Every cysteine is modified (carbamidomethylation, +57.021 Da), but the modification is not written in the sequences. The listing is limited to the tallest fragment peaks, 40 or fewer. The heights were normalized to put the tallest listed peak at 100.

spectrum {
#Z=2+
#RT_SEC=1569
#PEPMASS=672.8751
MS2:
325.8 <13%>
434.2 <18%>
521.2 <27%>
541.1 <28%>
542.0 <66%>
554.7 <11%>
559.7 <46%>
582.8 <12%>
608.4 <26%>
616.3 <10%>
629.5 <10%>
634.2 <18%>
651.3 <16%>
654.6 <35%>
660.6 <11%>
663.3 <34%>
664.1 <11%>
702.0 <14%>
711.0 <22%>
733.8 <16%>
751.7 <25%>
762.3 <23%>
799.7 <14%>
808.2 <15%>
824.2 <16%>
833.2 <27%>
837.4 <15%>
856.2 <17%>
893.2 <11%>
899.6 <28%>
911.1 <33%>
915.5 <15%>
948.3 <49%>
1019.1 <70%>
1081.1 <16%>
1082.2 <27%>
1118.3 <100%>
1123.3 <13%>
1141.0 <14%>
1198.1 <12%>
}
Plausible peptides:
  LLVADAQLSTEGK	0.99
Modifications: none; Precursor mass error: +4.5 ppm; Matched intensity: 47%; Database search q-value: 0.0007; Protein: Phosphomannomutase (C8U37_10129, A0A2T5IQT0); Residues: 382-394; Precursor neutral mass: 1343.736 Da; Residues whose order the peaks leave open: T10-K13
Fragment matches: 1118.3 = y11 | 1019.1 = y10 | 948.3 = y9 | 559.7 = y11^2 | 911.1 = b9 | 833.2 = y8 | 521.2 = y5 | 762.3 = y7 | 634.2 = y6 | 434.2 = y4 | 824.2 = b8 | 1123.3 = b11-H2O | 893.2 = b9-H2O | 616.3 = y12^2

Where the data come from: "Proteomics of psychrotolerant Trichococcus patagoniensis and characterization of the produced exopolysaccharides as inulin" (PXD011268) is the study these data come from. Species of origin: Trichococcus patagoniensis. The sample: strain: DSM 18806T; material: cells; treatment: growth at 0 °C; extract: French press lysate, in-gel tryptic digest; fraction: gel slice b. Peptides were generated by digestion with trypsin. Instrument = LTQ Orbitrap; fragmentation = CID. Fragment m/z values are accurate only to about 0.5.